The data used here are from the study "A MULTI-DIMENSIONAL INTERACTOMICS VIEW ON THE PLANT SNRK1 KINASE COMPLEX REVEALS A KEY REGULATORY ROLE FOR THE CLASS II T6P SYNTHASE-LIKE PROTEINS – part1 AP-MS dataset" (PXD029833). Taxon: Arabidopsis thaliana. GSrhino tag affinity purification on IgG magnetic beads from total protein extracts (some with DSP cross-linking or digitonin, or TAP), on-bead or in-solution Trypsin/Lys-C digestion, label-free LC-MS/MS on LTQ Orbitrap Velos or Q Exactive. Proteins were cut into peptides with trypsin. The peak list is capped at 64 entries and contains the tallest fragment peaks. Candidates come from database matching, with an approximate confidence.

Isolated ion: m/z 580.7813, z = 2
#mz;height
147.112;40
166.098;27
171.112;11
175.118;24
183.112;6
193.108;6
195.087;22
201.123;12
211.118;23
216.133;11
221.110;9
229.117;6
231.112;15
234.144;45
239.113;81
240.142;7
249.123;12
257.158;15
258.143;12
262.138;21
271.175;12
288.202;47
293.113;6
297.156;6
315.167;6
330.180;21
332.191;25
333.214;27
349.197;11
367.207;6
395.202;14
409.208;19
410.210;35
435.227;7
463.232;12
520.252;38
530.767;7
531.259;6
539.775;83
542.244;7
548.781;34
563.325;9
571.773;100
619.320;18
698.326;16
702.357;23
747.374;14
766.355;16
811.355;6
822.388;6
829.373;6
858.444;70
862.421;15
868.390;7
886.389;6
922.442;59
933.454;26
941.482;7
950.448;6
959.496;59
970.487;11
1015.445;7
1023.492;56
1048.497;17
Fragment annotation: 147.112 y1 | 211.118 a2 | 239.113 b2 | 257.158 y2-18 | 258.143 y2-17 | 315.167 y3-17 | 332.191 y3 | 367.207 a4 | 395.202 b4 | 463.232 y4 | 520.252 y5 | 548.781 parent-64(2+) | 571.773 parent-18(2+) | 619.320 y6 | 698.326 b7 | 702.357 y7-64 | 766.355 y7 | 811.355 b8-18 | 822.388 b9-64 | 829.373 b8 | 858.444 y9-64 | 886.389 b9 | 922.442 y9 | 950.448 b10-64 | 959.496 y10-64 | 1023.492 y10
First choice: HTGVM[+15.9949]VGMGQK
Posterior probability: 99%
Modifications: oxidation on M5 | Elemental formula: C47H81N15O15S2 | Calculated mass: 1159.5478 Da | Precursor error: +0.2 ppm | Intensity explained: 54% | Cleavages seen: 9 of 10